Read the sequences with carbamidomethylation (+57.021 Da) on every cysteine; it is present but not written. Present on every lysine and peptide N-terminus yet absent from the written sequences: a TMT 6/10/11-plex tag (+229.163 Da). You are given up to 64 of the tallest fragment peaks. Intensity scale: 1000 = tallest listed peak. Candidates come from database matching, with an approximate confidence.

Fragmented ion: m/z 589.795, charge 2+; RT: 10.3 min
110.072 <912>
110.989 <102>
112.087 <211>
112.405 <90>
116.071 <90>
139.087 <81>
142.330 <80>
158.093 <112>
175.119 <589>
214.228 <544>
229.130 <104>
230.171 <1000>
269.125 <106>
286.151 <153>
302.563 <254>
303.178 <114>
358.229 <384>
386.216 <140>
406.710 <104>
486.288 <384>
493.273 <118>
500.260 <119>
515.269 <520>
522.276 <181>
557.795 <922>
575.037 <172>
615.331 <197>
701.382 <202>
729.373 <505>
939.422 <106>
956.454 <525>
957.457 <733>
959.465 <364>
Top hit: QQENM[Oxidation]QR - secure
Modifications: oxidation on M5; Elemental formula: C43[13C]4H80N15[15N]O17S; Calculated mass: 1177.5713 Da; Explained intensity: 49%; Cleavages seen: 6 of 6; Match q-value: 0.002; Protein's organism: Mus musculus
Ions assigned:
110.072 <912> (unknown)
110.989 <102> (unknown)
112.087 <211> (R-NH3 immonium)
112.405 <90> (unknown)
116.071 <90> (unknown)
139.087 <81> (unknown)
142.330 <80> (unknown)
158.093 <112> (y1-NH3)
175.119 <589> (y1)
214.228 <544> (unknown)
229.130 <104> (unknown)
230.171 <1000> (intact tag)
269.125 <106> (unknown)
286.151 <153> (y2-NH3)
302.563 <254> (unknown)
303.178 <114> (y2)
358.229 <384> (b1)
386.216 <140> (y3-CH4SO)
406.710 <104> (unknown)
486.288 <384> (b2)
493.273 <118> (unknown)
500.260 <119> (y4-CH4SO)
515.269 <520> (unknown)
522.276 <181> (unknown)
557.795 <922> (precursor-CH4SO^2)
575.037 <172> (unknown)
615.331 <197> (b3)
701.382 <202> (a4)
729.373 <505> (b4)
939.422 <106> (unknown)
956.454 <525> (unknown)
957.457 <733> (unknown)
959.465 <364> (unknown)

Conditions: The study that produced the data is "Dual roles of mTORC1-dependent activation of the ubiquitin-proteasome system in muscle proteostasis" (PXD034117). The sample is from Mus musculus. Protease: trypsin. Acquisition was done on Q Exactive HF.